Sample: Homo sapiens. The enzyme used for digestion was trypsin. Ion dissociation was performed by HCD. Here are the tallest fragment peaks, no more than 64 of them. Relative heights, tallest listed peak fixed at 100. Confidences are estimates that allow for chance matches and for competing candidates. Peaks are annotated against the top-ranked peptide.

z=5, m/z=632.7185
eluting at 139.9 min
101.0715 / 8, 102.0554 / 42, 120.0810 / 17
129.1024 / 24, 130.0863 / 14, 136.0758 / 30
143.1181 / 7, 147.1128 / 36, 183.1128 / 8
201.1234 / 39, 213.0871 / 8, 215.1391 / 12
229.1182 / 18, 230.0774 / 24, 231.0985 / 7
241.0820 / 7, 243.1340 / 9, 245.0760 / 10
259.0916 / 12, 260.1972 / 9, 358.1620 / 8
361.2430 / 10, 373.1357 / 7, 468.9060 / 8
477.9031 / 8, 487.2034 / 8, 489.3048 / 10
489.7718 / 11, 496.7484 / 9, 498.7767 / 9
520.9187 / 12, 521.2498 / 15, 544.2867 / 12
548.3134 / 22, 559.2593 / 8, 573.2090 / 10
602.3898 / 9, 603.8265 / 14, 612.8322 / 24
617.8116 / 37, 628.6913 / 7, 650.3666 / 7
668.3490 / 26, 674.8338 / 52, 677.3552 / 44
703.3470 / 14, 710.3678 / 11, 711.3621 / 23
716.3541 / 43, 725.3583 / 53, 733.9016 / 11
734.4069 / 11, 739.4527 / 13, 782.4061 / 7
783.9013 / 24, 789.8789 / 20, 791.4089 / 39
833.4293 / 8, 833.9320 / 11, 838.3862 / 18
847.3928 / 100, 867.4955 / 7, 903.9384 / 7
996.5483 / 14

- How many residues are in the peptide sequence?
  Peptide length = 27 residues.

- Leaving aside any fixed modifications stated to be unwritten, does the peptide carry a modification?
  No modifications to list.

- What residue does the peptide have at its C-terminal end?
  The residue is lysine (K).

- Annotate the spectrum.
  y(1) +K (147.11); y(2) +I (260.20); y(3) +T (361.24); y(4) +Q (489.30); y(5) +I (602.39); y(6) +H (739.45); y(7) +Q (867.50); y(8) +E (996.55); y(8)^2+ (498.78); y(9)^2+ +V (548.31); y(10)^2+ +E (612.83); y(11)^2+ +E (677.36); y(12)^2+ +I (733.90); y(13)^2+ +D (791.41); b(6) (544.29); b(9)^2+ +YER (496.75); b(11)^2+ +LE (617.81); b(12)^2+ +N (674.83); b(13)^2+ +T (725.36); b(14)^2+ +E (789.88); b(15)^2+ +D (847.39); b(16)^2+ +I (903.94); y(1)-H2O (129.10); y(1)-NH3 (130.09); y(8)-H2O^2+ (489.77); y(10)-H2O^2+ (603.83); y(11)-H2O^2+ (668.35); y(13)-H2O^2+ (782.41); b(13)-H2O^2+ (716.35); b(15)-H2O^2+ (838.39); DI-CO internal (201.12); TE-H2O internal (213.09); TI internal (215.14); DI internal (229.12); TE internal (231.10); EE-H2O internal (241.08); LE internal (243.13); ED internal (245.08); EE internal (259.09); EDI internal (358.16); EDIE internal (487.20); immonium Q (101.07); immonium E (102.06); immonium Y (136.08); y(12)^2+ iso1 (734.41)

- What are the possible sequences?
  GTRSAAYERLENTEDIEEVEQHIQTIK
Chance of being right: 99%

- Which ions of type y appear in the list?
  y1, y2, y3, y4, y5, y6, y7, y8, y9, y10, y11, y12 and y13.

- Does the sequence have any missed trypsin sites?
  Cleavage was missed after R3 and R9, for a total of 2.

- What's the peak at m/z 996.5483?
  The signal at m/z 996.5483 is annotated y(8): the last 8 residues (EQHIQTIK), charge 1+.

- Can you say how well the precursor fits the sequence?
  Computed m/z 632.7169, giving +2.6 ppm error.